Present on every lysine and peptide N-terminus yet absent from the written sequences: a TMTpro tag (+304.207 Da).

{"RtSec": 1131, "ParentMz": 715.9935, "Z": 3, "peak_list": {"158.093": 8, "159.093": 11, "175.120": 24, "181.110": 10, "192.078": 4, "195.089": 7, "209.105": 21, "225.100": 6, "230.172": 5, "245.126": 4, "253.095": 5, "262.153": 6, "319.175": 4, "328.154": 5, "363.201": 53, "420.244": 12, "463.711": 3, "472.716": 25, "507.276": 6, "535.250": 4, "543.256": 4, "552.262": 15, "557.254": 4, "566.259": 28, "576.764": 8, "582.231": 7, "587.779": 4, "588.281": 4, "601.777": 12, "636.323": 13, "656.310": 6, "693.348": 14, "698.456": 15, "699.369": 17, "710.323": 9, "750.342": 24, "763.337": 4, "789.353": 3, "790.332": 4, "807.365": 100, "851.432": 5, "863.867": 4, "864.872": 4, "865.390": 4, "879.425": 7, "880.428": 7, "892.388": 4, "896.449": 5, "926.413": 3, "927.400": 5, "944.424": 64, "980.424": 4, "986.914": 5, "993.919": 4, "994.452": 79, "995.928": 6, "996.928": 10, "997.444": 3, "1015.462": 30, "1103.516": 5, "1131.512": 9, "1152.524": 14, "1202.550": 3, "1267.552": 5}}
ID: DSEGWDHAHGGGTGDTSR
Reliability: confident, 99%
Lower-ranked matches: none found
Elemental formula: C81[13C]7H129N27[15N]2O34 | Precursor mass error: +7.2 ppm | Bond coverage: 14 of 17 | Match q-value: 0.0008 | Source protein: Rabphilin-3A (Rph3a, P47708) | Location: 244-261 | Observed mass: 2144.959 Da | Residues the ladder does not order: G11-T13, G14-D15
Peak labels:
ion	m/z
y1-NH3	158.093
Imm-W	159.093
y1	175.120
int(HA-CO)	181.110
int(HG)	195.089
int(HA)	209.105
int(DH-CO)	225.100
y2-NH3	245.126
int(DH)	253.095
y2	262.153
y3	363.201
b1	420.244
y10-H2O++	463.711
y10++	472.716
b2	507.276
y5	535.250
b7-H2O++	557.254
b7++	566.259
y12++	576.764
b8++	601.777
b3	636.323
b4	693.348
precursor-NH3+++	710.323
y8	750.342
y9-H2O	789.353
y9-NH3	790.332
y9	807.365
a5	851.432
y17++	863.867
b5	879.425
b5 iso1	880.428
b15++	892.388
y10-H2O	926.413
y10-NH3	927.400
y10	944.424
b6	994.452
y11-H2O	997.444
y11	1015.462
a7	1103.516
b7	1131.512
y12	1152.524
b8	1202.550
y13	1267.552

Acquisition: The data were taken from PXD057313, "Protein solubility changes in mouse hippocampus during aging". The specimen is from Mus musculus. The sample: run type: fraction series; material: hippocampus; fraction: 11. Protease: trypsin. Mass spectrometer Orbitrap Exploris 480, fragmentation HCD.